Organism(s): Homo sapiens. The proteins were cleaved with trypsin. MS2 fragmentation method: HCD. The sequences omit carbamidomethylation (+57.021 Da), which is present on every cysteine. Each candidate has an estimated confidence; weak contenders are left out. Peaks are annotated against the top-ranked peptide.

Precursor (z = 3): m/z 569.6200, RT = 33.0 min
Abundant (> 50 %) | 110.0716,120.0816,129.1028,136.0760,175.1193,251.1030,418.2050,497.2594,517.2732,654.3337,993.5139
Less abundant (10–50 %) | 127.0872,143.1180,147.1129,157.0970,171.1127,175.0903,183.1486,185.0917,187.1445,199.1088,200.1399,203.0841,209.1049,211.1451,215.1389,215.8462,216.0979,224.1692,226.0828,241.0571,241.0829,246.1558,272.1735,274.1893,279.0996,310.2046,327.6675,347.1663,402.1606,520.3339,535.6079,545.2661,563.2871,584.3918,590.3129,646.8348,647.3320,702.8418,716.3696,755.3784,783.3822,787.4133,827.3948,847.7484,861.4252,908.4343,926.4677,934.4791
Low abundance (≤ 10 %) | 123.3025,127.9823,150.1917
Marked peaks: 175.12: y1, 347.17: y3, 418.21: y4, 517.27: y5, 654.33: y6, 327.67: y6 2+, 783.38: y7, 993.51: y9, 497.26: y9 2+, 646.83: y12 2+, 535.61: y15 3+, 199.11: b2, 171.11: a2, 563.29: p-H2O 3+, 157.10: PS-CO internal, 183.15: LP-CO internal, 185.09: PS internal, 211.15: LP internal, 216.10: SQ internal, 402.16: SQEG internal, 110.07: H immonium, 647.33: y12 2+ iso1
Top candidate: TPSQEGLPLEHVAGDR via the M+1 peak, probability 0.80; TPSQ(+0.98)EGLPLEHVAGDR, probability 0.10
Protein match: tRNA (uracil-5-)-methyltransferase homolog A (TRMT2A, Q8IZ69)
Position in protein: 376-391
Protein's organism: Homo sapiens
Measured neutral mass: 1705.838 Da (M+1 peak)